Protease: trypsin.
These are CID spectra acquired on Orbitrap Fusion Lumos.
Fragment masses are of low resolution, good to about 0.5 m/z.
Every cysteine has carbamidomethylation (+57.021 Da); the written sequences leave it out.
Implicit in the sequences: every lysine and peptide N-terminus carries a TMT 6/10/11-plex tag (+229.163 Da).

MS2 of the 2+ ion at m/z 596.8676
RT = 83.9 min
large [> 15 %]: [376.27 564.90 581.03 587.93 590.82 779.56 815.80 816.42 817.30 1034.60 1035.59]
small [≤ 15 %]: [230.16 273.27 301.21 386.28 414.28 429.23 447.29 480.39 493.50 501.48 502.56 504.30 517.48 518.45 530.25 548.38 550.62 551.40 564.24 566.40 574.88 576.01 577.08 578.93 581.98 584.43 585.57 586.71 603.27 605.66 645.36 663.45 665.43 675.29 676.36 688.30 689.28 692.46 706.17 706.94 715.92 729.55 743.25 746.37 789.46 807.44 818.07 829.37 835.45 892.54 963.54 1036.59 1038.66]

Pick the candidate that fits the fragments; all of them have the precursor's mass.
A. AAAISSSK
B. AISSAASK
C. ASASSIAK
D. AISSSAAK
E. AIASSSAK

AISSSAAK, choice D.

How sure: 0.99
Marked peaks:
* 273.27 = a1
* 301.21 = b1
* 376.27 = y1
* 386.28 = a2
* 414.28 = b2
* 447.29 = y2
* 587.93 = precursor-H2O 2+
* 692.46 = y5
* 746.37 = b6
* 779.56 = y6
* 789.46 = a7
* 892.54 = y7